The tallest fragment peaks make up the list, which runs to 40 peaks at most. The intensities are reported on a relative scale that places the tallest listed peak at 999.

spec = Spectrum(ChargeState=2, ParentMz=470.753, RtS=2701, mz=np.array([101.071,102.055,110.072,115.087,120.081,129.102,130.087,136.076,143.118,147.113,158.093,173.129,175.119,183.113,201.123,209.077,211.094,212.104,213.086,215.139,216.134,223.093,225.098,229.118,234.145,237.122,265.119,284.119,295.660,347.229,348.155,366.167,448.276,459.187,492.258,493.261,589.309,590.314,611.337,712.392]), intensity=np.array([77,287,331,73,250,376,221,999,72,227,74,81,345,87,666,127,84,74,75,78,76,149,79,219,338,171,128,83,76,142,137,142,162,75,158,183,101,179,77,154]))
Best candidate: VETYTLSK, 99%
Elemental formula: C42H69N9O15
Theoretical neutral mass: 939.4913 Da
Explained intensity: 62%
Neutral mass: 939.491 Da
Residues whose order the peaks leave open: V1-E2
Labelled peaks:
imm(Y) 136.076
a2 201.123
y1-H2O 129.102
y2 234.145
imm(E) 102.055
y1 147.113
y1-NH3 130.087
b2 229.118
int(TY-CO) 237.122
y4 448.276
y6 712.392
int(TYT) 366.167
y3 347.229
int(TYT-H2O) 348.155
int(TY) 265.119
int(TL) 215.139
y5 611.337
y2-H2O 216.134

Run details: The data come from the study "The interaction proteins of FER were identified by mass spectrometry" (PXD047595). Species: Arabidopsis thaliana. The sample: genotype: FER-GFP transgenic; treatment: FER-GFP pull-down. Cleaved with trypsin. The fragmentation method was HCD, and the measurements were made on Q Exactive Plus.